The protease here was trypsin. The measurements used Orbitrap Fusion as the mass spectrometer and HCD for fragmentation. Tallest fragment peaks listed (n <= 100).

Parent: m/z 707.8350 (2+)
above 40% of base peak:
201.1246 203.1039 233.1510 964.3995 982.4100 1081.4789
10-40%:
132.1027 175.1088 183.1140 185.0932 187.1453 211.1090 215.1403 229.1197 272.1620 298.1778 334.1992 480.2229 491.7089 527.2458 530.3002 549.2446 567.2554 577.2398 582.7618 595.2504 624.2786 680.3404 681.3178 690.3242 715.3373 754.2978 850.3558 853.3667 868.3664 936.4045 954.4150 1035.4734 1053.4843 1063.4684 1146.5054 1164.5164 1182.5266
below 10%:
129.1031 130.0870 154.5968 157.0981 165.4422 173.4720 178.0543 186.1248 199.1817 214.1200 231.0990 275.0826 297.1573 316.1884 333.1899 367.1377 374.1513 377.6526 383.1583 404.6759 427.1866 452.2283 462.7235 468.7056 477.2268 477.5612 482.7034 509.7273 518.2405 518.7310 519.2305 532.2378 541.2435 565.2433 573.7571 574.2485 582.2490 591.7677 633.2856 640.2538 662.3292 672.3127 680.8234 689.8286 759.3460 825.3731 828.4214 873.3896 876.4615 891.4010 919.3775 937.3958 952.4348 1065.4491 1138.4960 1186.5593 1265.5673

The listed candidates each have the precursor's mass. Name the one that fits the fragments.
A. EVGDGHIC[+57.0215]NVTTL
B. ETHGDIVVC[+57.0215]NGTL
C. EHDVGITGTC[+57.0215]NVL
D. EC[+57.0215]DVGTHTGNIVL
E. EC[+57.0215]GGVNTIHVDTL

A, peptide EVGDGHIC[+57.0215]NVTTL.

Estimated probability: 0.99
Labelled peaks: y1+ +L at 132.1027, y2+ +T at 233.1510, y3+ +T at 334.1992, y11+ at 1186.5593, b2+ +EV at 229.1197, b6+ at 595.2504, b8+ +IC[+57.0215] at 868.3664, b9+ +N at 982.4100, b9++ at 491.7089, b10+ +V at 1081.4789, b10++ at 541.2435, b11+ +T at 1182.5266, b11++ at 591.7677, y2-H2O+ at 215.1403, y3-H2O+ at 316.1884, b2-H2O+ at 211.1090, b4-H2O+ at 383.1583, b6-H2O+ at 577.2398, b7-H2O+ at 690.3242, b8-H2O+ at 850.3558, b9-H2O+ at 964.3995, b9-H2O++ at 482.7034, b10-H2O+ at 1063.4684, b10-H2O++ at 532.2378, b11-H2O+ at 1164.5164, b11-H2O++ at 582.7618, b12-H2O+ at 1265.5673, b12-H2O++ at 633.2856, a2+ at 201.1246, a6+ at 567.2554, a9+ at 954.4150, a10+ at 1053.4843, int. VG-CO at 129.1031, int. VG at 157.0981, int. TT-CO at 175.1088, int. TT-H2O at 185.0932, int. NV-CO at 186.1248, int. TT at 203.1039, int. NV at 214.1200, int. C[+57.0215]N at 275.0826, int. GDGH at 367.1377, int. C[+57.0215]NV at 374.1513